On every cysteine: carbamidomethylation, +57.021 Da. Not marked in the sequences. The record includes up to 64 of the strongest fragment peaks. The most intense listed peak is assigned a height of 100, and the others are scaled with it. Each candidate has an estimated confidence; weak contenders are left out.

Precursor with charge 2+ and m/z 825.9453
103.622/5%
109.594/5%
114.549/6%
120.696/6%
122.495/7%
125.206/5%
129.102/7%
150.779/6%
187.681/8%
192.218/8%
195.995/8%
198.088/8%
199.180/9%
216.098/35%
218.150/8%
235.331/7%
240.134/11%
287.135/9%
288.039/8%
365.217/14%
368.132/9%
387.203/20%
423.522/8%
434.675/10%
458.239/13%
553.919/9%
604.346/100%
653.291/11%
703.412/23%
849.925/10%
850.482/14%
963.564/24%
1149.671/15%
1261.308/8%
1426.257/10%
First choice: TNANTSVIFVPAAFAK
Probability correct: 99%
Chemical formula: C76H119N19O22 | Matched intensity: 65% | Bond coverage: 9 of 15 | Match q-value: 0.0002 | Termini: one end was not made by the enzyme
Peaks accounted for: {"y1-H2O": 129.102, "b2-H2O": 198.088, "b2": 216.098, "y2": 218.150, "internal-PAA": 240.134, "b3": 287.135, "y3": 365.217, "internal-PAAF": 387.203, "internal-PAAFA": 458.239, "y6": 604.346, "y7": 703.412, "y8": 850.482, "y9": 963.564, "y11": 1149.671}

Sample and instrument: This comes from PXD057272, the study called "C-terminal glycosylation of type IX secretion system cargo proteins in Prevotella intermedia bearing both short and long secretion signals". Source organism: Prevotella intermedia ATCC 25611 = DSM 20706. The sample: strain: ATCC 25611; medium: brain-heart infusion and tryptic soy broth with hemin, vitamin K and cysteine; time: 24 h growth. The peptides come from proteins digested with trypsin. Source instrument: Orbitrap Fusion Lumos.